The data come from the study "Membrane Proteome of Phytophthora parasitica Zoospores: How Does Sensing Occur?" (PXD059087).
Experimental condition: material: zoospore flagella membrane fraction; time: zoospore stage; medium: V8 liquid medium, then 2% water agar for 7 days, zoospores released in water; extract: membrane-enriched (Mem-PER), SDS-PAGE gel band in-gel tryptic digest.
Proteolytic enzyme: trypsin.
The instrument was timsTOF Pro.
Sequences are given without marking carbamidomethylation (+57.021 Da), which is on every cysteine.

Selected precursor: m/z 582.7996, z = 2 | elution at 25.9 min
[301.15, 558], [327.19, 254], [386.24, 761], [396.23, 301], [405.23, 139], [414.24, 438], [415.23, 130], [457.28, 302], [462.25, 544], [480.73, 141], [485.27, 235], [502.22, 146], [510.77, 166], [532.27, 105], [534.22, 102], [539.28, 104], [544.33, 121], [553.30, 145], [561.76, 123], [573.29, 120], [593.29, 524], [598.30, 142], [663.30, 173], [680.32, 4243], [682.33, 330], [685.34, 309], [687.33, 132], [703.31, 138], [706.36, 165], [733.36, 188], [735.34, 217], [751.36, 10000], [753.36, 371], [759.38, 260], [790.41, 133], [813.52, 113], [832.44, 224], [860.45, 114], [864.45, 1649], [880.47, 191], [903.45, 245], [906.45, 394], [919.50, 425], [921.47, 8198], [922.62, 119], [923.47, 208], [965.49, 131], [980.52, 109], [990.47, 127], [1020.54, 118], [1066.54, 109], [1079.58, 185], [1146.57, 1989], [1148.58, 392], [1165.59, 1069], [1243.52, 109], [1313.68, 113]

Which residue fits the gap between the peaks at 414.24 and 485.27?
They sit 71.03 apart, and that matches alanine (A) (residue mass 71.04).

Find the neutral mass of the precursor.
In daltons, 1163.585, from (m/z − 1.00728) × 2.

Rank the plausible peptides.
SGVGIASMGVMR (prob. 99%)

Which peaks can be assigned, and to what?
301.15 b4 | 386.24 a5 | 396.23 b5-H2O | 405.23 y3 | 414.24 b5 | 457.28 a6 | 462.25 y4 | 485.27 b6 | 510.77 y10(2+) | 539.28 y11(2+) | 593.29 y5 | 663.30 y6-NH3 | 680.32 y6 | 685.34 b8-H2O | 733.36 y7-H2O | 751.36 y7 | 864.45 y8 | 903.45 y9-H2O | 921.47 y9 | 990.47 b11 | 1020.54 y10

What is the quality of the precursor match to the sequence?
Calculated m/z: 582.7968; error: +4.8 ppm.

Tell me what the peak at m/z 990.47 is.
m/z 990.47 = b11; the first 11 residues (SGVGIASMGVM), charge 1+.

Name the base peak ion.
Assignment for m/z 751.36: y7, i.e. the last 7 residues (ASMGVMR), charge 1+.

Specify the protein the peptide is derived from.
V-type proton ATPase proteolipid subunit (AM587_10011802, W2LAN8), residues 40 to 51; the same sequence is also encoded elsewhere (other genes: 5).